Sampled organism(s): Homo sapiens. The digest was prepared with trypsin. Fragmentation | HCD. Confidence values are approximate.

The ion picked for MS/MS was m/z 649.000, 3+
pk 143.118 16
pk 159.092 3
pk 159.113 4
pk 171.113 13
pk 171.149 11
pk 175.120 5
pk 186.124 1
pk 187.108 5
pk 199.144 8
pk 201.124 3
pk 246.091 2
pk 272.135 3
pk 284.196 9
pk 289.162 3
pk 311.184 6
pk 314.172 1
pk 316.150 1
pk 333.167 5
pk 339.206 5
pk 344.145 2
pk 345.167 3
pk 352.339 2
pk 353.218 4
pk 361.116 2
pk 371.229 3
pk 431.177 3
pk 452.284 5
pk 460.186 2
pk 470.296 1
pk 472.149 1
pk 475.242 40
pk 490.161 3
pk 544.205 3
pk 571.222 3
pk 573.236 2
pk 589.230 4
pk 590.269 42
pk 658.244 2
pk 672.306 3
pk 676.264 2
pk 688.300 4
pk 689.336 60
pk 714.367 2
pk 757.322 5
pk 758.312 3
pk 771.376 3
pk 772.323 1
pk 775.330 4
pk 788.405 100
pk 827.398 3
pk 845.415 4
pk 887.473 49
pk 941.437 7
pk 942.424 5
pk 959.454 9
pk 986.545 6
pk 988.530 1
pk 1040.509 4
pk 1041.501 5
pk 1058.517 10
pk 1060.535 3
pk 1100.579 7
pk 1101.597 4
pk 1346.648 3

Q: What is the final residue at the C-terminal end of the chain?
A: R (arginine).

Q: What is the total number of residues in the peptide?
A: It contains 17 residues.

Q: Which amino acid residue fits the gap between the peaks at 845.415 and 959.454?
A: Peak-to-peak difference 114.039; matches asparagine (N), residue mass 114.043.

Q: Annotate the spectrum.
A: 143.12 is a2, 159.09 is imm W, 159.11 is int(SV-CO), 171.11 is b2, 171.15 is int(VV-CO), 175.12 is y1, 187.11 is int(SV), 199.14 is int(VV), 201.12 is int(LS), 246.09 is int(MN), 272.14 is y2-NH3, 284.20 is b3, 289.16 is y2, 314.17 is int(VVD), 316.15 is int(SVE), 344.15 is int(VED), 353.22 is b4-H2O, 361.12 is int(DMN), 371.23 is b4, 431.18 is int(SVED), 452.28 is b5-H2O, 460.19 is int(DMNV), 470.30 is b5, 475.24 is y3, 490.16 is int(EDMN), 573.24 is y4-NH3, 590.27 is y4, 672.31 is y5-NH3, 689.34 is y5, 714.37 is b7, 771.38 is y6-NH3, 788.41 is y6, 827.40 is b8-H2O, 845.42 is b8, 887.47 is y7, 941.44 is b9-H2O, 942.42 is b9-NH3, 959.45 is b9, 986.55 is y8, 1040.51 is b10-H2O, 1041.50 is b10-NH3, 1058.52 is b10, 1100.58 is y9, 1346.65 is y11

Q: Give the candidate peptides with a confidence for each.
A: GLLSVEDMNVVVVDWNR (99%)

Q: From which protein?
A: Lipase member H (LIPH, Q8WWY8), residues 94 to 110.

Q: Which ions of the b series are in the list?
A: b2, b3, b4, b5, b7, b8, b9 and b10.

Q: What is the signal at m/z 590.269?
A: m/z 590.269 is due to y4, that is, the last 4 residues (DWNR), charge 1+.

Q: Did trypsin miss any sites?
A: No missed cleavages.